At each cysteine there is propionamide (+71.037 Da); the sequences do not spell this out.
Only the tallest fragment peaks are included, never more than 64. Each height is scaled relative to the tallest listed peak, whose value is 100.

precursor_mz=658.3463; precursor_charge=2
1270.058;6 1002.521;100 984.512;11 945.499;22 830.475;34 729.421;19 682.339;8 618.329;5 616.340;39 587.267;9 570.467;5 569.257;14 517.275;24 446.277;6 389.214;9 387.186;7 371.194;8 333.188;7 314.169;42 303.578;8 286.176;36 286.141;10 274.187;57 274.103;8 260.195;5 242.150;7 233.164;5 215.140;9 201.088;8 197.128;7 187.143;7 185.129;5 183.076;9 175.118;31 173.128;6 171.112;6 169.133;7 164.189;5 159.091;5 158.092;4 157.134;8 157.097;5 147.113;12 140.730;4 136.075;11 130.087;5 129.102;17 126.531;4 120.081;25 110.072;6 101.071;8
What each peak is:
ion	m/z
y_1	175.118
y_2	274.187
y_3	389.214
y_4	517.275
y_5	616.340
y_6	729.421
y_7	830.475
y_8	945.499
y_9	1002.521
b_2	201.088
b_3	314.169
b_4	371.194
b_6	587.267
y_1-NH3	158.092
y_9-H2O	984.512
b_2-H2O	183.076
b_6-H2O	569.257
b_7-H2O	682.339
a_3	286.176
internal-AI-CO	157.134
internal-IG	171.112
internal-AI	185.129
internal-TL-CO	187.143
internal-TL-H2O	197.128
internal-TL	215.140
internal-AIG	242.150
internal-GDT	274.103
internal-IGD	286.141
internal-IGDT	387.186
Q immonium	101.071
Candidate sequences:
* (+27.99)-TAIGDTLVQDVR	fairly high
Calculated monoisotopic mass: 1314.6779 Da
Precursor error: +0.1 ppm
Intensity explained: 78%
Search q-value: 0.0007
From protein: Phenazine biosynthesis-like domain-containing protein (PBLD, Q2HJF4)
Neutral mass: 1314.678 Da
Order not shown by the fragments: T1-A2

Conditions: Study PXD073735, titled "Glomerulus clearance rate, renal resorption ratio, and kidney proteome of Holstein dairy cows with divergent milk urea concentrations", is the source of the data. The sample derives from Bos taurus. Proteolysis: trypsin. Spectra were acquired on Q Exactive HF.